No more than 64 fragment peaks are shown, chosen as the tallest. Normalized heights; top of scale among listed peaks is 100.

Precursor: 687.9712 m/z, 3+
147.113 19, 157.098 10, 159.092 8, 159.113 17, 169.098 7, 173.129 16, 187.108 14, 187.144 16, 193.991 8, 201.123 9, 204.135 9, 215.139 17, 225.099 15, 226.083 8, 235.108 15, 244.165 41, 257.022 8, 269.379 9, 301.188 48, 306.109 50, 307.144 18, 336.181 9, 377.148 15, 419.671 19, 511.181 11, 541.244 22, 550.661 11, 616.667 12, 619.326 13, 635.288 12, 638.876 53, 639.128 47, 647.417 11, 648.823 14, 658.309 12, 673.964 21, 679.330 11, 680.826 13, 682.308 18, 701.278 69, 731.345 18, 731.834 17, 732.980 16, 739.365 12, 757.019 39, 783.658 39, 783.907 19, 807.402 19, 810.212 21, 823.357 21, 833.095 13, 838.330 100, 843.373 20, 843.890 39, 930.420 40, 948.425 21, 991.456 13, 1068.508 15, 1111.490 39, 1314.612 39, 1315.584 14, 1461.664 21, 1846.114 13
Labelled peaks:
m/z 147.113: y_1+
m/z 307.144: y_2+
m/z 541.244: y_4+
m/z 701.278: y_5+
m/z 838.330: y_6+
m/z 419.671: y_6++
m/z 1314.612: y_10+
m/z 1461.664: y_11+
m/z 731.345: y_11++
m/z 843.373: y_13++
m/z 306.109: b_2+
m/z 377.148: b_3+
m/z 948.425: b_8+
m/z 1111.490: b_9+
m/z 930.420: b_8-H2O+
Possible peptides:
1. (+43.01)-DFASHFSIYIHC(+57.02)SFC(+57.02)K: 0.99
Precursor error: +2.2 ppm; Source protein: Zinc finger protein 280C (ZNF280C, Q8ND82); Organism: Homo sapiens; Measured neutral mass: 2060.892 Da; Order not fixed by the main ion series: D1-F2, S4-H5, S7-I8, S13-F14

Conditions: Sample organism: Homo sapiens. Experimental condition: strain: U2OS; treatment: hydroxyurea; time: 2 h; extract: His10-SUMO-2 conjugate purification (denaturing). Digestion enzyme: trypsin. Spectra were acquired by HCD fragmentation.